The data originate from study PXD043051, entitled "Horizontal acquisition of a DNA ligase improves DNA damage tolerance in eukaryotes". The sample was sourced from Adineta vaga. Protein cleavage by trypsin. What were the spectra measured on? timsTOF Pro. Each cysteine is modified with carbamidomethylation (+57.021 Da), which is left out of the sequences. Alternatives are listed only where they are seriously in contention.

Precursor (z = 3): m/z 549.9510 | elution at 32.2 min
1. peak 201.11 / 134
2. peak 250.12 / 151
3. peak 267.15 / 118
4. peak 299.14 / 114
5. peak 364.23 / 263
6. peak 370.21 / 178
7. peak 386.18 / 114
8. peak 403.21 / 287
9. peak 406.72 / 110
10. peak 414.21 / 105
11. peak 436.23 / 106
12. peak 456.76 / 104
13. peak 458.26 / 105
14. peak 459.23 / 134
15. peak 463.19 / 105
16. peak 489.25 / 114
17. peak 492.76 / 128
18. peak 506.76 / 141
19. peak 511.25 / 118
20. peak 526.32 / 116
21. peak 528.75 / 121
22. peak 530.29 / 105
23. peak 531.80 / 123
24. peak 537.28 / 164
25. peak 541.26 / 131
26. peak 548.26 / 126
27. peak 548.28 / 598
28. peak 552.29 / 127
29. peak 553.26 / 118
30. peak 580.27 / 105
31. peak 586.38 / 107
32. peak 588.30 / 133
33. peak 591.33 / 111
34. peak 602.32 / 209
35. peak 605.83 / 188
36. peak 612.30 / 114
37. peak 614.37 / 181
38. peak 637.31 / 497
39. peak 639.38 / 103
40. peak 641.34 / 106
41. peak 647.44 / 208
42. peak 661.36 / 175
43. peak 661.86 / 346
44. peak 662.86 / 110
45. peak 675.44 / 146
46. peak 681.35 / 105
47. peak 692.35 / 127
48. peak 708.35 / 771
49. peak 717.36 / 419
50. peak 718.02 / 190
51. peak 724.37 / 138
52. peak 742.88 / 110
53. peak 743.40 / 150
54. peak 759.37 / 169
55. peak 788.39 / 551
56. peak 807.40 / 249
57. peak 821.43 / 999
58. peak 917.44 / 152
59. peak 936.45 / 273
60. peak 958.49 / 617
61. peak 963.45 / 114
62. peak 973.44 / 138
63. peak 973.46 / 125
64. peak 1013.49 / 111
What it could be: {"YYLIHHLAYANNR": 0.99}
Modifications: none
Error: -0.4 ppm
Bonds covered: 7 of 12
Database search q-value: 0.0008
What each peak is:
1. peak 201.11 / 134 "none"
2. peak 250.12 / 151 "none"
3. peak 267.15 / 118 "none"
4. peak 299.14 / 114 "a2"
5. peak 364.23 / 263 "int LIH"
6. peak 370.21 / 178 "none"
7. peak 386.18 / 114 "y3-NH3"
8. peak 403.21 / 287 "y3"
9. peak 406.72 / 110 "none"
10. peak 414.21 / 105 "none"
11. peak 436.23 / 106 "none"
12. peak 456.76 / 104 "none"
13. peak 458.26 / 105 "none"
14. peak 459.23 / 134 "none"
15. peak 463.19 / 105 "none"
16. peak 489.25 / 114 "none"
17. peak 492.76 / 128 "none"
18. peak 506.76 / 141 "none"
19. peak 511.25 / 118 "none"
20. peak 526.32 / 116 "none"
21. peak 528.75 / 121 "none"
22. peak 530.29 / 105 "none"
23. peak 531.80 / 123 "none"
24. peak 537.28 / 164 "none"
25. peak 541.26 / 131 "none"
26. peak 548.26 / 126 "none"
27. peak 548.28 / 598 "y9++"
28. peak 552.29 / 127 "none"
29. peak 553.26 / 118 "none"
30. peak 580.27 / 105 "none"
31. peak 586.38 / 107 "none"
32. peak 588.30 / 133 "none"
33. peak 591.33 / 111 "none"
34. peak 602.32 / 209 "none"
35. peak 605.83 / 188 "none"
36. peak 612.30 / 114 "none"
37. peak 614.37 / 181 "none"
38. peak 637.31 / 497 "y5"
39. peak 639.38 / 103 "none"
40. peak 641.34 / 106 "none"
41. peak 647.44 / 208 "none"
42. peak 661.36 / 175 "y11++"
43. peak 661.86 / 346 "none"
44. peak 662.86 / 110 "none"
45. peak 675.44 / 146 "none"
46. peak 681.35 / 105 "none"
47. peak 692.35 / 127 "none"
48. peak 708.35 / 771 "y6"
49. peak 717.36 / 419 "none"
50. peak 718.02 / 190 "none"
51. peak 724.37 / 138 "none"
52. peak 742.88 / 110 "none"
53. peak 743.40 / 150 "none"
54. peak 759.37 / 169 "none"
55. peak 788.39 / 551 "none"
56. peak 807.40 / 249 "none"
57. peak 821.43 / 999 "y7"
58. peak 917.44 / 152 "none"
59. peak 936.45 / 273 "none"
60. peak 958.49 / 617 "y8"
61. peak 963.45 / 114 "none"
62. peak 973.44 / 138 "none"
63. peak 973.46 / 125 "none"
64. peak 1013.49 / 111 "none"